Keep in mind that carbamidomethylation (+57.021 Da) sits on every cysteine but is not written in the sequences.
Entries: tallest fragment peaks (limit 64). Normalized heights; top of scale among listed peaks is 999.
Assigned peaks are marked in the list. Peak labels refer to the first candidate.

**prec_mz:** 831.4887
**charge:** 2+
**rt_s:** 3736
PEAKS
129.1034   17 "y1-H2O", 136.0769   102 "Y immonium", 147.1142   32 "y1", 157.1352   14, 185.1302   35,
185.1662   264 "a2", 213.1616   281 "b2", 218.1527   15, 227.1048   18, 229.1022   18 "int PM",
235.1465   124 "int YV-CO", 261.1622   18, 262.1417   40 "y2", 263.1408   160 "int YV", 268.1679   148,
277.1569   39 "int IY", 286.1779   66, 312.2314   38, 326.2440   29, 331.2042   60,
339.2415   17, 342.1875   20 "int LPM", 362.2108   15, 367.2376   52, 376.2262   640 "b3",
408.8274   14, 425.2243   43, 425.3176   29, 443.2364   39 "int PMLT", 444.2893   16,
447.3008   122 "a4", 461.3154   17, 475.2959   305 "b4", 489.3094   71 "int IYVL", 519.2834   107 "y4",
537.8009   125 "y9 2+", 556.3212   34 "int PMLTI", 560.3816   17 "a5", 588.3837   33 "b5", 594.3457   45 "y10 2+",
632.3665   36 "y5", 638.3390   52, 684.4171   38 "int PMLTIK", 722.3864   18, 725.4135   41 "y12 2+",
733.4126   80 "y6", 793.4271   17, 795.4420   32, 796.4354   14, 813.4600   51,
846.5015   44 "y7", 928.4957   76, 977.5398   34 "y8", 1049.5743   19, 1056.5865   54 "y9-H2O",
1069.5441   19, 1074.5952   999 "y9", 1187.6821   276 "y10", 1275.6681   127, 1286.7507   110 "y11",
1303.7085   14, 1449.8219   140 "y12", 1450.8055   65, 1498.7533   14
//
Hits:
1) VIYVLPMLTIKEDK - confident
Chemical formula: C78H132N16O21S
Precursor error: +9.3 ppm
Bond coverage: 11 of 13
Source protein: Leucine--tRNA ligase, cytoplasmic (LARS1, Q9P2J5)
Residues: 371-384
Taxon: Homo sapiens

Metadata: Derived from Homo sapiens. Digestion enzyme: trypsin. Method used for fragmentation: HCD.